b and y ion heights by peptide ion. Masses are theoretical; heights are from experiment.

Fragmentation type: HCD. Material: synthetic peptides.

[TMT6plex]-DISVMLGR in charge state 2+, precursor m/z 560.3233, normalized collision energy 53
175.1190 669 y1
232.1404 170 y2
345.1971 999 b1
458.2812 420 b2
476.2650 70 y4
545.3132 999 b3
575.3334 30 y5
644.3817 220 b4
662.3654 50 y6
775.4495 130 y7

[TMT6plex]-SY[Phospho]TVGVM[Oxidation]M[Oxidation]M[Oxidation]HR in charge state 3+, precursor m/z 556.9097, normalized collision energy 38
175.1190 350 y1
230.1103 20 y3++
303.6280 30 y4++
312.1779 170 y2
317.2022 70 b1
377.1457 120 y5++
426.6799 50 y6++
455.1906 90 y7++
459.2133 130 y3
560.2319 270 b2
606.2487 100 y4
661.2796 819 b3
753.2841 120 y5
760.3480 380 b4
817.3694 999 b5
909.3740 50 y7
916.4379 210 b6

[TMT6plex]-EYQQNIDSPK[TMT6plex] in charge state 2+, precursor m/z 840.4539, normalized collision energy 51
359.2128 999 b1
376.2757 260 y1
473.3285 290 y2
522.2761 360 b2
560.3605 100 y3
650.3347 260 b3
675.3875 20 y4
778.3933 90 b4
892.4362 60 b5
1120.5472 10 b7

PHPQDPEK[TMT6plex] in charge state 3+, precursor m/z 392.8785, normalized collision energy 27
230.6188 80 b4++
235.1190 729 b2
288.1323 420 b5++
301.6892 999 y3++
332.1717 20 b3
336.6586 40 b6++
359.2027 30 y4++
376.2757 989 y1
401.1799 30 b7++
460.2303 120 b4
471.7583 60 y6++
505.3183 490 y2
575.2573 539 b5
602.3711 400 y3
672.3100 30 b6
717.3980 30 y4

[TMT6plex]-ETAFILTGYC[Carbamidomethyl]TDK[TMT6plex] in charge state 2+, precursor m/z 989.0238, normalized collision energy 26
359.2128 250 b1
376.2757 999 y1
531.2976 375 b3
678.3660 500 b4
752.3810 250 y4
791.4501 749 b5
904.5341 749 b6
915.4443 125 y5
972.4658 749 y6
1005.5818 500 b7
1062.6033 250 b8
1073.5134 624 y7
1186.5975 749 y8
1225.6666 250 b9
1299.6816 375 y9
1446.7500 375 y10
1601.7719 749 b12